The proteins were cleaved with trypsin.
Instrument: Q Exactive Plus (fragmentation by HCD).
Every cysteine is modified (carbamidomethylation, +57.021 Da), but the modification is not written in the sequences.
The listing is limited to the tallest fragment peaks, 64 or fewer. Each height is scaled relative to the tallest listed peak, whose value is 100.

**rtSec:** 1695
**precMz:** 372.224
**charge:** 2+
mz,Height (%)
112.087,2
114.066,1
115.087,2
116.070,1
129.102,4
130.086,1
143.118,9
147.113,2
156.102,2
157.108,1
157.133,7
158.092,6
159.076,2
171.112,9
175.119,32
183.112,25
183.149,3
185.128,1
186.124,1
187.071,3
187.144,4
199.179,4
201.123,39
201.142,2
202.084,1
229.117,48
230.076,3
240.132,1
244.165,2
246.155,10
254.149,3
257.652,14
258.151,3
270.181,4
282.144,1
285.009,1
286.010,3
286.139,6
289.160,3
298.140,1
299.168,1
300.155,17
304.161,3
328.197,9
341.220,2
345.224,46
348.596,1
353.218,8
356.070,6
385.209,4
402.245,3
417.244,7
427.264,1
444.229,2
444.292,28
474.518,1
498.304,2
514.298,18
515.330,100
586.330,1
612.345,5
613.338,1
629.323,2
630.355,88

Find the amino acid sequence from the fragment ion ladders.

The precursor, m/z 372.224 with charge state 2+, has neutral mass 742.433 Da.

From the C-terminus, the y series, with water plus one proton (19.018) as its origin:
y1 175.119: +156.101 = R
y2 246.155: +71.036 = A
y3 345.224: +99.069 = V
y4 444.292: +99.068 = V
y5 515.330: +71.038 = A
y6 630.355: +115.025 = D
What is left from the last y ion to MH+: 113.09 = L/I

b ions, from the N-terminus, starting at a proton (1.007):
b2 229.117: +228.110 = a gap consistent with D + L/I, or E + V, or M + P
b3 300.155: +71.038 = A

Answer: the peptide is LDAVVAR, with calculated mass 742.434 Da. The mass differences alone cannot distinguish L from I.

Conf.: 99%
Ions assigned: 112.087 R-17 immonium; 143.118 internal AV-28; 157.108 y(1)-18; 158.092 y(1)-17; 159.076 internal DA-28; 171.112 internal AV; 175.119 y(1); 187.071 internal DA; 201.123 a(2); 229.117 b(2); 246.155 y(2); 270.181 internal AVV; 282.144 b(3)-18; 286.139 internal DAV; 300.155 b(3); 328.197 y(3)-17; 341.220 internal AVVA; 345.224 y(3); 385.209 internal DAVV; 427.264 y(4)-17; 444.292 y(4); 498.304 y(5)-17; 515.330 y(5); 612.345 y(6)-18; 630.355 y(6)